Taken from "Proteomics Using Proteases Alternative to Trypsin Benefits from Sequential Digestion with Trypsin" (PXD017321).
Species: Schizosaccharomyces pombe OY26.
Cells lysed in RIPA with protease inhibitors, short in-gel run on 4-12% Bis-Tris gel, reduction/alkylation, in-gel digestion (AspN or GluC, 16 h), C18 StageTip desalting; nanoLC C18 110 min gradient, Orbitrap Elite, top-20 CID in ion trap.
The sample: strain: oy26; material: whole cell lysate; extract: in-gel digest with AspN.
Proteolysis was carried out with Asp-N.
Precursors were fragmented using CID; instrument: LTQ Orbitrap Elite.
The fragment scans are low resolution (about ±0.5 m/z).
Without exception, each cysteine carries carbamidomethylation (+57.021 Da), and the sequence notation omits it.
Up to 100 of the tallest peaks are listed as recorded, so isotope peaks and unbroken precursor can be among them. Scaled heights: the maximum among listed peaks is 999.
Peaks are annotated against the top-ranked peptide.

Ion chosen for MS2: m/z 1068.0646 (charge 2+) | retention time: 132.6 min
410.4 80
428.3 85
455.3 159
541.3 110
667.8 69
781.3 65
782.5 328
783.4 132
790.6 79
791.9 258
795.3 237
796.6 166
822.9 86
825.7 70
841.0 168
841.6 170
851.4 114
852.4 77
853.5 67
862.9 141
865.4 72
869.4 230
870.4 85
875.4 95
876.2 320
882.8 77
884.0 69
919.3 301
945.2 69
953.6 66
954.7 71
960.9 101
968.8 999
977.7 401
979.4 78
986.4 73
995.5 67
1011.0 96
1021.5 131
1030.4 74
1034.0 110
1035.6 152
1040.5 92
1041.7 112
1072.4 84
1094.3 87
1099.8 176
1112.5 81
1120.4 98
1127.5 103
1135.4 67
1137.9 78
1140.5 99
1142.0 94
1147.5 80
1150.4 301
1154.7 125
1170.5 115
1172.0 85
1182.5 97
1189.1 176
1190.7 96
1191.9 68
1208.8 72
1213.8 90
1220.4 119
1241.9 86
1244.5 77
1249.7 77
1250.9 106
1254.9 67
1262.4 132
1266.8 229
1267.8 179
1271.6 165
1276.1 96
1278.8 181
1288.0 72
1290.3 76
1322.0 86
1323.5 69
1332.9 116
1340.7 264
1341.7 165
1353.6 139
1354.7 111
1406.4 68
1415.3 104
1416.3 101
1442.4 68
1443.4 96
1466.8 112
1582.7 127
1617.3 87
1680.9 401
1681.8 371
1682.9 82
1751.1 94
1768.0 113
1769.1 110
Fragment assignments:
- 455.3: y3
- 795.3: y6
- 1041.7: y8
- 1266.8: y10
- 1353.6: y11
- 1466.8: y12
- 428.3: b5
- 541.3: b6
- 782.5: b8
- 869.4: b9
- 1340.7: b13
- 1680.9: b16
- 1768.0: b17
- 977.7: b18++
- 1249.7: y10-NH3
- 851.4: b9-H2O
- 1323.5: b13-NH3
- 783.4: b8 isotope
- 870.4: b9 isotope
- 1267.8: y10 isotope
- 1341.7: b13 isotope
- 1354.7: y11 isotope
- 1681.8: b16 isotope
- 1769.1: b17 isotope
Suggested sequence: [Delta:H(2)C(2)]-DASAGIQLSPQFVKLVSWY (probable, 90%)
Explained intensity: 32%
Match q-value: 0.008
Order taken from the database: D1-G5, P10-Q11, F12-V13, K14-V16